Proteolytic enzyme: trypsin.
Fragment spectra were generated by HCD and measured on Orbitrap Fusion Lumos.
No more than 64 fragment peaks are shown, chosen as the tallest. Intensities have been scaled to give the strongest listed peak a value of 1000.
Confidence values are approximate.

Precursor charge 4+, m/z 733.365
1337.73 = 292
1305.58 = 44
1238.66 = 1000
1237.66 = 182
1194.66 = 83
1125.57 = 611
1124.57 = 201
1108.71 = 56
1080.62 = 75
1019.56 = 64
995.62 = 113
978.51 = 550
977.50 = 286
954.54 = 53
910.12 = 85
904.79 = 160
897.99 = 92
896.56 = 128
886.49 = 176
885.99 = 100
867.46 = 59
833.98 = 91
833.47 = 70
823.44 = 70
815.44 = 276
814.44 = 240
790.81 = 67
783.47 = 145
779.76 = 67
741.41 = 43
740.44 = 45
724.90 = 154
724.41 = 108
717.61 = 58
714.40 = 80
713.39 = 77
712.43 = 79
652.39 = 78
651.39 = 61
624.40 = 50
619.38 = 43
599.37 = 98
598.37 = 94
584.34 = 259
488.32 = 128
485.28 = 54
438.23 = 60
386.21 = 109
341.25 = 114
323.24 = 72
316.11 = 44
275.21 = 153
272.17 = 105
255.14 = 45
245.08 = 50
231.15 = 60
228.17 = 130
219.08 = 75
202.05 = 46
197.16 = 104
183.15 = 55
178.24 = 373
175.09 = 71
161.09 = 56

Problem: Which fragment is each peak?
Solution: {"b2+": 219.08, "y2+": 275.21, "y5+": 584.34, "y11++": 619.38, "y6+": 712.43, "y13++": 740.44, "y20+++": 741.41, "y21+++": 779.76, "y7+": 783.47, "b14++": 790.81, "y22+++": 823.44, "y15++": 833.47, "y15++ isotope": 833.98, "y8+": 896.56, "y16++": 897.99, "y24+++": 904.79, "y17++": 954.54, "y9+": 995.62, "y10+": 1108.71}

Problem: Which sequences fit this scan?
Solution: AM[Oxidation]DEMN[Deamidated]GKEIEGEEIEIVLAKPPDKK, 85%

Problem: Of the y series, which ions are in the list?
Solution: y2, y5, y6, y7, y8, y9, y10, y11, y13, y15, y16, y17, y20, y21, y22 and y24.

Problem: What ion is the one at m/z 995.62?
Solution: mz=995.62; ion=y9+; description=the last 9 residues (VLAKPPDKK), charge 1+

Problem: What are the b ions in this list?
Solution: b2 and b14.

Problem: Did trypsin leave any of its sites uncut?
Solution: 2 found, after K8 and K25.